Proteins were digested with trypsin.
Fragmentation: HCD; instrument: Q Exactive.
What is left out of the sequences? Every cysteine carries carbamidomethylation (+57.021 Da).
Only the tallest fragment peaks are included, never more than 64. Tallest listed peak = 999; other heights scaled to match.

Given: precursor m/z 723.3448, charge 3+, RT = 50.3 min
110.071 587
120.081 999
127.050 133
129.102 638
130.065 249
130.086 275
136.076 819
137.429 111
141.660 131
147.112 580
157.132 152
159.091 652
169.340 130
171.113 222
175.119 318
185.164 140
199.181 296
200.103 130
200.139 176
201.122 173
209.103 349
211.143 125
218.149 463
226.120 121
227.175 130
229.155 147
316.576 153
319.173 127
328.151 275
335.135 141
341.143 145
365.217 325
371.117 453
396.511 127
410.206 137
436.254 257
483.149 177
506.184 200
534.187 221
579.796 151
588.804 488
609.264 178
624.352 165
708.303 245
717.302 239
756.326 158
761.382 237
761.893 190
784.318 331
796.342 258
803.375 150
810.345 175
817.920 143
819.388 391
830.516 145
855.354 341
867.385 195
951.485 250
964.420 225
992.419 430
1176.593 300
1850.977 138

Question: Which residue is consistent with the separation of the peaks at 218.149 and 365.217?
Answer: Peak-to-peak difference 147.068; matches phenylalanine (F), residue mass 147.068.

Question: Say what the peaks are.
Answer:
120.081: Imm-F
136.076: Imm-Y
159.091: Imm-W
129.102: y_1-18
110.071: Imm-H
147.112: y_1
588.804: y_10^2
218.149: y_2
371.117: b_4
992.419: b_9
209.103: int(HA)
855.354: b_8
784.318: b_7
365.217: y_3
1176.593: y_10
130.086: y_1-17
436.254: y_4
951.485: y_8
708.303: b_13-18^2
717.302: b_13^2
761.382: y_13^2
964.420: a_9
534.187: b_5
506.184: a_5
609.264: b_11^2
200.139: y_2-18
810.345: b_14^2
201.122: y_2-17
756.326: a_7
579.796: y_10-18^2
341.143: int(PQD)
817.920: y_14^2
226.120: int(PQ)

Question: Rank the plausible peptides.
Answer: [Gln->pyro-Glu]-QGSDYLHAHPQDTWLAFAK
ID confidence: 99%
Also possible: none close

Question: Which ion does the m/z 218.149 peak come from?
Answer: Peak at m/z 218.149, assigned y_2: the last 2 residues (AK), charge 1+.